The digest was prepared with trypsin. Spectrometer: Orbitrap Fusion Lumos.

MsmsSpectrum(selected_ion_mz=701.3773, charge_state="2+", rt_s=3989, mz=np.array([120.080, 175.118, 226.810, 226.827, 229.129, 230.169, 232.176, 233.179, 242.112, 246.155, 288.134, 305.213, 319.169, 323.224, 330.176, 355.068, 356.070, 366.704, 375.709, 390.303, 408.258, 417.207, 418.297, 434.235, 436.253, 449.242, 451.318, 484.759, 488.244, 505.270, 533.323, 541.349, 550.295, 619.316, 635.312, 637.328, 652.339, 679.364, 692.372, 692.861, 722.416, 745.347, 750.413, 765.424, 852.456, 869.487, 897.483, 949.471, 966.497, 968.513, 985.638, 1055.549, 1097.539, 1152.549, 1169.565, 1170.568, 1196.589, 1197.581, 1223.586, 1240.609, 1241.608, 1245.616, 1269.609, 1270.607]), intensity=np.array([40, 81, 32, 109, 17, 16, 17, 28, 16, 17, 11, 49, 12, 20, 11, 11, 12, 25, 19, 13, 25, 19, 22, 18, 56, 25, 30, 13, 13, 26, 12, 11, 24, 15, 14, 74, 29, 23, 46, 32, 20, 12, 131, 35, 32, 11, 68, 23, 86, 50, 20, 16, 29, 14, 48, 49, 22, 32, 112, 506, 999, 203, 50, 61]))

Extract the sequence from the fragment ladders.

Precursor at m/z 701.3773 and 2+, hence neutral mass 1400.740 Da.

y fragments, read from the C-terminus, starting with one water and one proton (19.018):
y1 175.118: +156.100 = R
y2 246.155: +71.037 = A
y4 434.235: +188.080 = perhaps G + M, or S + T (order unknown)
y5 505.270: +71.035 = A
y6 652.339: +147.069 = F
y7 765.424: +113.085 = L/I
y8 852.456: +87.032 = S
y9 966.497: +114.041 = N
Delta mass, final y ion to intact peptide (MH+): 435.25 = M with the terminal +304.21

b ladder, read from the N-terminal end, beginning with a proton (1.007):
b1 436.253: +435.246 = M with the terminal +304.21
b2 550.295: +114.042 = N
b3 637.328: +87.033 = S
b4 750.413: +113.085 = L/I
b5 897.483: +147.070 = F
b6 968.513: +71.030 = A
b7 1055.549: +87.036 = S
From: last b ion; to: whole peptide (MH+ - H2O); difference: 328.19 = an unassigned stretch

From b 1055.549, y 246.155 and the neutral mass: 101.05 = T

The matching peptide is (tmtpro)-MNSLFASTAR; 1400.741 Da is its calculated mass. The mass differences alone cannot distinguish L from I.

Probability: 99%
Peak annotations: y1 175.118, y2 246.155, y4 434.235, y5 505.270, y6 652.339, y7 765.424, y8 852.456, y9 966.497, b1 436.253, b2 550.295, b3 637.328, b4 750.413, b5 897.483, b6 968.513, b7 1055.549, y2-17 229.129, y3-17 330.176, y4-17 417.207, y5-17 488.244, y6-17 635.312, y9-17 949.471, b3-18 619.316, a1 408.258, a4 722.416, a5 869.487, precursor-18^2 692.372, precursor-17^2 692.861, imm(F) 120.080, tag ion 305.213